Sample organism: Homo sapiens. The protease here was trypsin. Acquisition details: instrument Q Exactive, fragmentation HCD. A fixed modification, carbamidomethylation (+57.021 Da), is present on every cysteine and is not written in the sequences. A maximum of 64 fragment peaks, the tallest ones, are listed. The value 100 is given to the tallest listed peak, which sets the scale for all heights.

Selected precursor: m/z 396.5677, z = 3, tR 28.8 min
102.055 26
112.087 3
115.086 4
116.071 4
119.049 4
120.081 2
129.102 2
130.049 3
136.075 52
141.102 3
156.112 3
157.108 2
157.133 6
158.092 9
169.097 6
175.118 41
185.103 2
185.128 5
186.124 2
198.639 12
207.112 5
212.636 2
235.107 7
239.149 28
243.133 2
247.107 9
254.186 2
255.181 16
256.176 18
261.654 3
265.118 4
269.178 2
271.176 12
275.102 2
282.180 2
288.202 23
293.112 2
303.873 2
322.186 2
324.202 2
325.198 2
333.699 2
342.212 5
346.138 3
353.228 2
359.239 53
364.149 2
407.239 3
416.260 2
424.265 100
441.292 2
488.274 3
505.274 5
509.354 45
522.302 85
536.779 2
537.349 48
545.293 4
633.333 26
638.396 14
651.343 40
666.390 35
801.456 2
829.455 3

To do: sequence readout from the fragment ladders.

At charge 3+, a precursor m/z of 396.5677 gives a neutral mass of 1186.681 Da.

y ladder from the C-terminus, baseline water + proton = 19.018:
y1 175.118: +156.100 = R
y2 288.202: +113.084 = L/I
y3 359.239: +71.037 = A
y4 522.302: +163.063 = Y
y5 651.343: +129.041 = E
Whole peptide (MH+) minus the last y ion: 536.35 = an open gap

From the N-terminus, the b series, with one proton (1.007) as its origin:
b2 256.176: +255.169 = a gap consistent with R + V
b3 353.228: +97.052 = P
b4 424.265: +71.037 = A
b5 537.349: +113.084 = L/I
b6 666.390: +129.041 = E
b7 829.455: +163.065 = Y
Step from the last b ion to MH+ less water: 340.22 = an open gap

That gives [255.169]PALEYALR; these steps do not settle the rest. Each L may be isoleucine.

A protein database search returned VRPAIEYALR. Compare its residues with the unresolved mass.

Gap 255.169 -> VR (255.170)
Calculated mass 1186.682 Da; observed 1186.681 Da.

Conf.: 0.99
Peak identities: 424.265 is b4, 522.302 is y4, 359.239 is y3, 136.075 is imm(Y), 537.349 is b5, 509.354 is a5, 175.118 is y1, 651.343 is y5, 666.390 is b6, 239.149 is b2-NH3, 633.333 is y5-H2O, 102.055 is imm(E), 288.202 is y2, 256.176 is b2, 638.396 is a6, 271.176 is y2-NH3, 158.092 is y1-NH3, 235.107 is int(YA), 169.097 is int(PA), 157.133 is int(AI-CO), 207.112 is int(YA-CO), 342.212 is y3-NH3, 505.274 is y4-NH3, 185.128 is int(AI), 265.118 is int(EY-CO), 261.654 is y4(2+), 346.138 is int(EYA-H2O), 141.102 is int(PA-CO), 829.455 is b7, 112.087 is imm(R-NH3), 407.239 is b4-NH3, 325.198 is int(RPA), 212.636 is b4(2+), 364.149 is int(EYA), 293.112 is int(EY), 282.180 is int(PAI), 275.102 is int(EY-H2O), 157.108 is y1-H2O, 333.699 is b6(2+), 801.456 is a7, 269.178 is b5(2+), 243.133 is int(IE), 353.228 is b3